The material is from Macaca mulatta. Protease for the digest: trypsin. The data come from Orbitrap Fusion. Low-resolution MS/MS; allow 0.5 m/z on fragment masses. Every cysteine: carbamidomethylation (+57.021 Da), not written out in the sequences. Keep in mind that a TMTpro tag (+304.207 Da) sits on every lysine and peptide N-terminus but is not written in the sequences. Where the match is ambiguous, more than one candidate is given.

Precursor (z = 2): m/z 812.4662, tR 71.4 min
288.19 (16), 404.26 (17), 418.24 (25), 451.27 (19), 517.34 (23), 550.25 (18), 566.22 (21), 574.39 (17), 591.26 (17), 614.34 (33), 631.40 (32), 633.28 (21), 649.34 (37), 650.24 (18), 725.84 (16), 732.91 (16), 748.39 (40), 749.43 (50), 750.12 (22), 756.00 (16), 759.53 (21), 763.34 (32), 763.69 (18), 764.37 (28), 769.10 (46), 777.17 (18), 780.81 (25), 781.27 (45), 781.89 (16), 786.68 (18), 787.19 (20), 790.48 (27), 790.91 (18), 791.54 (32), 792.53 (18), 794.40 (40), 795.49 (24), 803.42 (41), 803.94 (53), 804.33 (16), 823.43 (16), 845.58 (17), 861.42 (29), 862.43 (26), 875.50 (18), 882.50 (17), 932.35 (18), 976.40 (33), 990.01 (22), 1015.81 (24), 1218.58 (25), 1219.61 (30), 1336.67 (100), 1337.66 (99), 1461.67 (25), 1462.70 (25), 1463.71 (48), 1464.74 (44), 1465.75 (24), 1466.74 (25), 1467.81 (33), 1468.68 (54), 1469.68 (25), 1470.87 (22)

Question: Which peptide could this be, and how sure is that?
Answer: TGSVVLTASTDLR
P(correct): 99%

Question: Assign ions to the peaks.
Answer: 1336.67 [b11] | 1337.66 [b11 M+1] | 803.42 [precursor-H2O++] | 748.39 [b5] | 649.34 [b4] | 631.40 [b4-H2O] | 763.34 [y7] | 861.42 [b6] | 1218.58 [y12] | 650.24 [b4 M+1] | 550.25 [b3] | 591.26 [y5] | 288.19 [y2]

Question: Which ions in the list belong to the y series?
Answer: y2, y5, y7 and y12.

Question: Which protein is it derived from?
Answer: Arrestin domain-containing protein 1 (ARRDC1, H9ZFD9), residues 163 to 175; number of other genes with the same peptide: 1.